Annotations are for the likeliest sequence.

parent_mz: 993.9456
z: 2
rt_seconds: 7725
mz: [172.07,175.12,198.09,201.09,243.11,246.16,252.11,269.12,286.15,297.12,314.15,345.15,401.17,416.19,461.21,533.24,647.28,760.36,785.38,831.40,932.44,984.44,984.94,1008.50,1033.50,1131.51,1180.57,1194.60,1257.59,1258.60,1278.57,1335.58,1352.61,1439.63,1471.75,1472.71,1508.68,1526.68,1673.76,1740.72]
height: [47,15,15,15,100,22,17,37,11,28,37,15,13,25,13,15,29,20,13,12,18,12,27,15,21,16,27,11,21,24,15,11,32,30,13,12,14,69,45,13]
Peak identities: {"533.24": "y4", "647.28": "y5", "760.36": "y6", "831.40": "y7", "932.44": "y8", "1033.50": "y9", "1180.57": "y10", "1352.61": "y12", "1439.63": "y13", "1526.68": "y14", "1673.76": "y15", "172.07": "b2", "243.11": "b3", "314.15": "b4", "461.21": "b5", "1278.57": "y11-NH3", "1335.58": "y12-NH3", "1508.68": "y14-H2O", "297.12": "b4-NH3", "286.15": "a4", "984.94": "parent-H2O++", "252.11": "internal NH"}
Peptide call: GNAAFSSGDFTTAINHFTE
Confidence: 0.99
Modified residues: none
Error: +0.6 ppm
Cleavages seen: 13 of 18
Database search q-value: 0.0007
Neutral mass: 1985.877 Da

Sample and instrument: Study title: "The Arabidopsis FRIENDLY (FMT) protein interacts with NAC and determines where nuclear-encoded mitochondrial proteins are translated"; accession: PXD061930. Sample origin: Arabidopsis thaliana. Recorded for this sample: material: seedlings; time: 8 days growth, 6 h biotin labelling; medium: liquid medium; extract: streptavidin-purified biotinylated proteins, on-bead trypsin digest. enzyme=trypsin. Source instrument: Q Exactive Plus.